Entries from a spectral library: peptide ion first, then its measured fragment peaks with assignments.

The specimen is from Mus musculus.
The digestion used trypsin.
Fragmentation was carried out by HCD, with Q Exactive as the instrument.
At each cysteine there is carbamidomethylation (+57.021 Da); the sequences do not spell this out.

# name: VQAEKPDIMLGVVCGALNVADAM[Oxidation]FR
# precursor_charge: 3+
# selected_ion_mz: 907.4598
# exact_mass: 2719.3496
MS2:
197.127 | 3
199.107 | 3
201.123 | 6
211.106 | 3 b2-NH3
211.142 | 5
213.086 | 3
215.137 | 3
228.132 | 16 b2
229.117 | 3
230.114 | 3
242.149 | 4 int. GAL
248.159 | 3
289.095 | 6 int. CGA
299.169 | 6 b3
322.186 | 4 y2
325.185 | 4
326.170 | 3 int. PDI
342.128 | 5
441.198 | 3
453.226 | 13
469.226 | 4 y3
476.263 | 5
540.256 | 11 y4
591.809 | 11 b11++
619.294 | 4
641.341 | 6 b12++
655.280 | 6 y5
662.300 | 22 y12-NH3++
664.334 | 5
679.318 | 19
726.304 | 20
739.393 | 4
792.405 | 100
805.387 | 4
825.390 | 4 y7
843.472 | 19
875.433 | 14 y8-CH4SO
879.422 | 4
890.417 | 12
939.431 | 17 y8
951.484 | 15
955.494 | 4
988.511 | 6 y9-CH4SO
989.528 | 9
1012.508 | 4 b9
1052.517 | 15 y9
1114.559 | 5
1117.562 | 5 b22-H2O++
1180.573 | 13 y11
1182.598 | 13 b11
1276.599 | 6 y12-CH4SO
1281.683 | 5 b12
1340.595 | 17 y12
1341.627 | 10
1375.672 | 5 y13-CH4SO
P(correct): 99%

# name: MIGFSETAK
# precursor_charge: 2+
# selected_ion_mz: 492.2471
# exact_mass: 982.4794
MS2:
70.065 | 19
72.081 | 28
74.060 | 5 imm. T
84.044 | 9 imm. E-H2O
84.081 | 13 imm. K-NH3
86.096 | 95 imm. L/I
88.039 | 3
89.059 | 3
101.070 | 5
102.055 | 4 imm. E
104.052 | 35 imm. M
110.071 | 14
120.080 | 16 imm. F
129.065 | 2
129.101 | 15 y1-H2O
130.085 | 6 y1-NH3
136.075 | 13
143.117 | 4
147.112 | 12 y1
157.096 | 4
157.132 | 3
159.091 | 4
169.133 | 3
172.114 | 36
173.128 | 14
175.117 | 16
183.112 | 3
185.163 | 2
197.128 | 3
199.070 | 2 int. SE-H2O
199.179 | 5
201.122 | 19 y2-NH3
211.106 | 3
217.080 | 3 int. SE
217.135 | 100 a2
227.174 | 3
228.134 | 2
229.117 | 3
245.129 | 8 b2
283.141 | 3
288.200 | 3
302.151 | 3 b3
307.141 | 3
312.175 | 4
318.126 | 3 int. SET
319.195 | 12 y3
322.184 | 4
380.164 | 10
425.260 | 5
435.223 | 4
448.239 | 5 y4
465.255 | 6
499.297 | 8
504.201 | 2
535.268 | 10 y5
554.301 | 8
560.274 | 6
669.325 | 14
682.335 | 4 y6
721.343 | 4 y7-H2O
739.355 | 51 y7
782.410 | 9
852.436 | 10 y8
869.441 | 10
P(correct): 99%